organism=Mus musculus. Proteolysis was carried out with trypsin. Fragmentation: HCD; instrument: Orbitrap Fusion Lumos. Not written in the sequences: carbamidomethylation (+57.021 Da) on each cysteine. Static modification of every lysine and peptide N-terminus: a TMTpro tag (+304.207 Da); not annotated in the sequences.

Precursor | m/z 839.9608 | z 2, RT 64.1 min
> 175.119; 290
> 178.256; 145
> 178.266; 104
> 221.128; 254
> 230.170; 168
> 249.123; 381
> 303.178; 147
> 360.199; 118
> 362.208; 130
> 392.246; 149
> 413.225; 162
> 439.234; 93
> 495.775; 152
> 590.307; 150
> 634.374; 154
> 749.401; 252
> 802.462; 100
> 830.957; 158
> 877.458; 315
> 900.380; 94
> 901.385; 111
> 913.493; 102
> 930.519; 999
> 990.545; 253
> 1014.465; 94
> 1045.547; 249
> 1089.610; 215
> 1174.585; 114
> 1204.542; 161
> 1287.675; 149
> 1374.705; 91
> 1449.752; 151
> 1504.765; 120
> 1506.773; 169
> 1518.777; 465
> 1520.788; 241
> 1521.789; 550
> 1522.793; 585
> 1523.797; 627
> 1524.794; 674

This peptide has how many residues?
Number of residues: 12.

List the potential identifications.
  SLEDQLVMVGQR, very high, 99%

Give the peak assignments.
  175.12 y1
  303.18 y2
  360.20 y3
  590.31 y5
  802.46 y7
  930.52 y8
  1045.55 y9
  1174.59 y10
  1287.68 y11
  392.25 b1
  634.37 b3
  749.40 b4
  877.46 b5
  990.55 b6
  1089.61 b7
  913.49 y8-NH3
  830.96 p-H2O++

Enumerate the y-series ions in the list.
y1, y2, y3, y5, y7, y8, y9, y10 and y11.